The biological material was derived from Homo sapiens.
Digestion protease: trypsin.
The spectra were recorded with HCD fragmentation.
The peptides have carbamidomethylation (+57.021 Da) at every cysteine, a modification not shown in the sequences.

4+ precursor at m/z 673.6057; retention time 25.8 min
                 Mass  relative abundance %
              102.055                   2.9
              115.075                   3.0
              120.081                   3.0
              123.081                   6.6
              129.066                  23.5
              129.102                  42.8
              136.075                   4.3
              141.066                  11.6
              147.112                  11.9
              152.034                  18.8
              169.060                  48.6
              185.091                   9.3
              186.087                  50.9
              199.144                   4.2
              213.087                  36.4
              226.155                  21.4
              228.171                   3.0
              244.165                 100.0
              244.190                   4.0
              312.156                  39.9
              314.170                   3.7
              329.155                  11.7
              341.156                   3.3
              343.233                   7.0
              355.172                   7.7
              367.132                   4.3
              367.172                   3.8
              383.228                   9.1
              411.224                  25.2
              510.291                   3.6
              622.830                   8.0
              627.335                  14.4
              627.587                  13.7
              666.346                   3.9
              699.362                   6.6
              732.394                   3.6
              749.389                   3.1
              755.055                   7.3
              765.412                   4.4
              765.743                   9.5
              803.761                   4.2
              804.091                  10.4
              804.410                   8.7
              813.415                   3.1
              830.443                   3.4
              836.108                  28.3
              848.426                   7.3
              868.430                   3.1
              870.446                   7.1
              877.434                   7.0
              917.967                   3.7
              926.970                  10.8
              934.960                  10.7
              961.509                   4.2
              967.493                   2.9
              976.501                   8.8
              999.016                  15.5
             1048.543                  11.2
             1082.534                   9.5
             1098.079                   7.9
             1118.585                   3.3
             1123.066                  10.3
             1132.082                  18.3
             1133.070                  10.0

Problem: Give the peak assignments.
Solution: y1 at 147.112 | y2 at 244.165 | y3 at 343.233 | y14(2+) at 870.446 | y15(2+) at 934.960 | y16(2+) at 999.016 | y16(3+) at 666.346 | y17(2+) at 1048.543 | y17(3+) at 699.362 | y18(2+) at 1098.079 | y18(3+) at 732.394 | y19(3+) at 765.412 | y20(3+) at 803.761 | y21(3+) at 836.108 | y21(4+) at 627.335 | b2 at 186.087 | y1-18 at 129.102 | y2-18 at 226.155 | y13-17(2+) at 804.410 | b2-17 at 169.060 | internal PD-28 at 185.091 | internal VV at 199.144 | internal PD at 213.087 | internal VK at 228.171 | internal PDV at 312.156 | internal DVV at 314.170 | internal PDVV at 411.224 | internal PDVVV at 510.291 | immonium E at 102.055 | immonium F at 120.081 | immonium Y at 136.075 | y21(4+) isotope at 627.587 | y19(3+) isotope at 765.743 | y20(3+) isotope at 804.091

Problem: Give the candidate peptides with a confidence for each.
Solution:
* GQPDVVVKEDEEYKRVDFSKVPK [99%]